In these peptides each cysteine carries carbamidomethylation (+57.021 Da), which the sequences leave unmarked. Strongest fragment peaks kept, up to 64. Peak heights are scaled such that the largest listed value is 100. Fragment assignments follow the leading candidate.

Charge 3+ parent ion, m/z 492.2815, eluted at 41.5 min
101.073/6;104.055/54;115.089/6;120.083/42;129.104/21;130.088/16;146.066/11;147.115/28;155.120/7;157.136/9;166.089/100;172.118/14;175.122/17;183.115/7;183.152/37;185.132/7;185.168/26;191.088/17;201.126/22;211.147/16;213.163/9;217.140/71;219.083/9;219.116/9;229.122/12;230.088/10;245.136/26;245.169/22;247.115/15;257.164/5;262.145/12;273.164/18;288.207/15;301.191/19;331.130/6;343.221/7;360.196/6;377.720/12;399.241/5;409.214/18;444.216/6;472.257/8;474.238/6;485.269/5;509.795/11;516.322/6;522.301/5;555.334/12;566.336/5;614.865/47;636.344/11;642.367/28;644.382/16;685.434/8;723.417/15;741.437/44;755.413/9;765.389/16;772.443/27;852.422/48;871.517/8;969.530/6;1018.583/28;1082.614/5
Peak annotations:
- imm(M), 104.055
- imm(F), 120.083
- y1-H2O, 129.104
- y1-NH3, 130.088
- y1, 147.115
- b2-CH4SO, 183.115
- a2, 219.116
- b2, 247.115
- y9++, 509.795
- y10++, 566.336
- y11++, 614.865
- y8, 871.517
- y9, 1018.583
Shortlist:
#1 VM[+15.9949]PIFGTRPEAIK (confidence 90%)
PTMs: oxidation on M2
Formula: C67H111N17O18S
Calculated monoisotopic mass: 1473.8014 Da
Precursor mass error: +14.4 ppm
Measured neutral mass: 1473.823 Da
Likely also present: MSENIFDK [z=2] - b2 219.083, y2 262.145, y3 409.214, y4 522.301, y5 636.344, y6 765.389, y7 852.422

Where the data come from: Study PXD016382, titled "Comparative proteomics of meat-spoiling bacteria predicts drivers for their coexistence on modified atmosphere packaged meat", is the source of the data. Experimental condition: material: bacterial cells; medium: meat simulation medium; time: exponential growth phase. Enzyme: trypsin. Instrument and fragmentation method: Q Exactive HF-X, HCD.